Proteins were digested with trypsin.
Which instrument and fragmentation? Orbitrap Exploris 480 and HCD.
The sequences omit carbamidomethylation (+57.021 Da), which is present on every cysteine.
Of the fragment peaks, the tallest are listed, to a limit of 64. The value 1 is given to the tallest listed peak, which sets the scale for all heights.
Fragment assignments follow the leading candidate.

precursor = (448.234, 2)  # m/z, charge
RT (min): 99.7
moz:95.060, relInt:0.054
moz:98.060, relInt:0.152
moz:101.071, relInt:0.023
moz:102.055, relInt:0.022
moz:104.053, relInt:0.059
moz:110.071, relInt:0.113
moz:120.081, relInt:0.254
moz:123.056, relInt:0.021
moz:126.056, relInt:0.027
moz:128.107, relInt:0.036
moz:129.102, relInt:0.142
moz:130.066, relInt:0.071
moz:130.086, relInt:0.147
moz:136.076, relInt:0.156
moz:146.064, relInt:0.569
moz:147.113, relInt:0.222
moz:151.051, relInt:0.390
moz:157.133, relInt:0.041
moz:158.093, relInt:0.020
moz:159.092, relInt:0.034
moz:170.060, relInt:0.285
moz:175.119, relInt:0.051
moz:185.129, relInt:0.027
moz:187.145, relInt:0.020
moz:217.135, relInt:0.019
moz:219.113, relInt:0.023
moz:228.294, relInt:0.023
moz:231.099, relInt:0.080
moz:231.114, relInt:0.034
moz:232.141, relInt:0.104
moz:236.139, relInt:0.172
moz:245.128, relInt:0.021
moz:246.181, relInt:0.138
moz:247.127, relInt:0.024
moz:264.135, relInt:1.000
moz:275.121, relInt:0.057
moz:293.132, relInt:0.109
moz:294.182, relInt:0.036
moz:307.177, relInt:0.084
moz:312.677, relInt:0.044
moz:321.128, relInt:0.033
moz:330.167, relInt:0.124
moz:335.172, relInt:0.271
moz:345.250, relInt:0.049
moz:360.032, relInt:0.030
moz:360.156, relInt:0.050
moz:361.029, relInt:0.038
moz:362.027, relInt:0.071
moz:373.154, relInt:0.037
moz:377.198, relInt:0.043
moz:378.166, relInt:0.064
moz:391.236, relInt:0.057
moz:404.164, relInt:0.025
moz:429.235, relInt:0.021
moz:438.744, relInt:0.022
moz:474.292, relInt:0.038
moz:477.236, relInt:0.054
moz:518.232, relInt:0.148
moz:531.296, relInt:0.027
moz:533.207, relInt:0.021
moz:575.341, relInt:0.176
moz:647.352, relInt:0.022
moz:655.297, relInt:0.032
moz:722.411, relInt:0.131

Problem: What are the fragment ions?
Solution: y1 (147.113); y2 (246.181); y3 (345.250); y4 (474.292); y5 (575.341); y6 (722.411); b2 (321.128); y1-H2O (129.102); y1-NH3 (130.086); b3-H2O (404.164); b4-H2O (533.207); a1 (146.064); a2 (293.132); internal-TEV (330.167); internal-FTE-H2O (360.156); internal-FTE (378.166); internal-TEVV (429.235); internal-FTEV (477.236); imm. E (102.055); imm. M (104.053); imm. F (120.081)

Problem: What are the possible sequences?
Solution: [Acetyl]-MFTEVVK
ID confidence: very likely
Other possibilities: n/a

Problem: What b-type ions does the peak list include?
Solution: b2.

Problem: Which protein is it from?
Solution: Antichymotrypsin-2 (P80034), residues 20 to 26 (not unique: other genes encoding it, 5).

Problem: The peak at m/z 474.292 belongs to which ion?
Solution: The ion y4 accounts for m/z 474.292: the last 4 residues (EVVK), charge 1+.